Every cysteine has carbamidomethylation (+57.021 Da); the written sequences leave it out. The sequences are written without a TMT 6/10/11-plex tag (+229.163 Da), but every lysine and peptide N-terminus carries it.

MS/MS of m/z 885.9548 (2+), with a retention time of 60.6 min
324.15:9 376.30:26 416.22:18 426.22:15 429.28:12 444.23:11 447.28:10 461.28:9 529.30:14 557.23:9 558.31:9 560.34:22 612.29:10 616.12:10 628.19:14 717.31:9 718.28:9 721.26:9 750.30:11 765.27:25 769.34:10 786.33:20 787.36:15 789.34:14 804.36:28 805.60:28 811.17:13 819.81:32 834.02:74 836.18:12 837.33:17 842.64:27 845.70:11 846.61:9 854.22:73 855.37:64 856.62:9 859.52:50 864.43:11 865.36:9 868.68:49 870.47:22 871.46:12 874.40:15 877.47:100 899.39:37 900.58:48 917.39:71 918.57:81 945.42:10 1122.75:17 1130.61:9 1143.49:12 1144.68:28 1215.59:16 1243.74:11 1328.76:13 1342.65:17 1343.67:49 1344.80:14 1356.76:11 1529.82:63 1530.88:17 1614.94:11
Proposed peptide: WLSTSIPEAQWHS - 0.99
Modifications: only the fixed ones; Elemental formula: C79[13C]4H120N19[15N]O23; Calculated mass: 1769.8940 Da; Error: +0.6 ppm; Explained intensity: 22%; Backbone bonds with an ion: 8 of 12; Species: Homo sapiens; Cleavage: one end was not made by the enzyme
Ion assignments:
- 557.23: y4
- 628.19: y5
- 854.22: y7
- 416.22: b1
- 529.30: b2
- 717.31: b4
- 804.36: b5
- 917.39: b6
- 1143.49: b8
- 1342.65: b10
- 837.33: y7-17
- 786.33: b5-18
- 899.39: b6-18

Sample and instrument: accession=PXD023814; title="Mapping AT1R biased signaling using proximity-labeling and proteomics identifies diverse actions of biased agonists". Origin (species): Homo sapiens. Recorded for this sample: material: cells (streptavidin-enriched proximity-labeled proteins); genotype: doxycycline-inducible AT1R-APEX overexpression; extract: biotin-streptavidin enrichment; method: TMT multiplexed labeling, Orbitrap. The protease here was trypsin. The fragmentation method was CID. The fragment scans are low resolution (about ±0.5 m/z).